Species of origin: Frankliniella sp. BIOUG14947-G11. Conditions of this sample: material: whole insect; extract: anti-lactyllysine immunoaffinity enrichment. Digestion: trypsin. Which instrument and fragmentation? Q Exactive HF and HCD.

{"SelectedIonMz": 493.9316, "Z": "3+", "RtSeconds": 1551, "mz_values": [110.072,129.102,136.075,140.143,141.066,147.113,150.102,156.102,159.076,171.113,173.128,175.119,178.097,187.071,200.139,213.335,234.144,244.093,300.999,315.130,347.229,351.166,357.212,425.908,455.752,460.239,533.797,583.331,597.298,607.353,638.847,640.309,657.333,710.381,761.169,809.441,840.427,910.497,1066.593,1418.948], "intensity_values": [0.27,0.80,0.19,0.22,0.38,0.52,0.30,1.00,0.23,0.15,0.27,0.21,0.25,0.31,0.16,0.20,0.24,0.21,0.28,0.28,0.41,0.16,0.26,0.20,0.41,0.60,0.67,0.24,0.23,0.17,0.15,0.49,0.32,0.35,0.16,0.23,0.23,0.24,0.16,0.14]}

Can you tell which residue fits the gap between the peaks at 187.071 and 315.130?
Peak-to-peak difference 128.059; matches glutamine (Q), residue mass 128.059.

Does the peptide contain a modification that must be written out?
Yes, the peptide bears lactylation on K7.

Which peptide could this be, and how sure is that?
ADQVGVK[Lactyl]LHPESK
Conf.: highly likely
Could also be: none

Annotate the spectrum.
y1-18 at 129.102, y9^2 at 533.797, y4 at 460.239, y1 at 147.113, y7^2 at 455.752, y6 at 710.381, b2 at 187.071, b3 at 315.130, immonium H at 110.072, internal GVK[Lactyl] at 357.212, y10^2 at 583.331, y7 at 910.497, y2 at 234.144, y5 at 597.298, a2 at 159.076, y9 at 1066.593, y11-17^2 at 638.847